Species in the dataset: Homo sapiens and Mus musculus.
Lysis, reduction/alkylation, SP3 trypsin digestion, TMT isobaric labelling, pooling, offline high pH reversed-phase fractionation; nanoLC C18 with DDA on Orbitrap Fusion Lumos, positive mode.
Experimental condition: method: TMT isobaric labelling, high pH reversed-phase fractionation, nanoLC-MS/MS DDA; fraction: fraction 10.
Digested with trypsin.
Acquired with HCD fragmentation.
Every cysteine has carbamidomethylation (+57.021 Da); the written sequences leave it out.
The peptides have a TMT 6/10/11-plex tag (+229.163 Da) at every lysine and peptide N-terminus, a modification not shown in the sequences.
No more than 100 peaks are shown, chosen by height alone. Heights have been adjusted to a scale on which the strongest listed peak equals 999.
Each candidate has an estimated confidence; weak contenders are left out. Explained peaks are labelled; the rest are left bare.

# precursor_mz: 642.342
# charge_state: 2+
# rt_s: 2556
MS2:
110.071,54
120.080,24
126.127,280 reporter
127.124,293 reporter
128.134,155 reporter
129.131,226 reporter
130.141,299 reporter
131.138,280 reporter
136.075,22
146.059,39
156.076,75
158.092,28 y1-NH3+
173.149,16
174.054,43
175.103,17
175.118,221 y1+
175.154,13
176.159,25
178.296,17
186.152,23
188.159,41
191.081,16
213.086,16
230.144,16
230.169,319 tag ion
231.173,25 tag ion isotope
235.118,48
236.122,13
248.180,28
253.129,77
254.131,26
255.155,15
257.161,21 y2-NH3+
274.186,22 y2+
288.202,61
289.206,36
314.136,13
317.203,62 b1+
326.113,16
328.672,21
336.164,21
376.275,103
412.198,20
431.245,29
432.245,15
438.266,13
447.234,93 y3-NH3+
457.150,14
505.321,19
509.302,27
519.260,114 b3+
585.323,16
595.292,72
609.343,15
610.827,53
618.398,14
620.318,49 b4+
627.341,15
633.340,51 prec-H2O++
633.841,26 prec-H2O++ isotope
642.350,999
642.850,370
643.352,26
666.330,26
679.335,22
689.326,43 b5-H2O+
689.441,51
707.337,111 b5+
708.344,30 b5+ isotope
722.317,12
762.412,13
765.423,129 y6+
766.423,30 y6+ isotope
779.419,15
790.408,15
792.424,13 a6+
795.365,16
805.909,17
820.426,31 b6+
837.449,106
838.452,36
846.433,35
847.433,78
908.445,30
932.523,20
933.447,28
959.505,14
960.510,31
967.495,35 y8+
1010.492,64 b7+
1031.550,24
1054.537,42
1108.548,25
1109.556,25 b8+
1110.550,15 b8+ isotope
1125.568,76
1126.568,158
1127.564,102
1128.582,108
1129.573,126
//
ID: SSDTSLW[+3.9949]VR
Estimated probability: 90%
Mods: oxidation to kynurenine on W7 | Calculated monoisotopic mass: 1282.6720 Da | Bond coverage: 7 of 8 | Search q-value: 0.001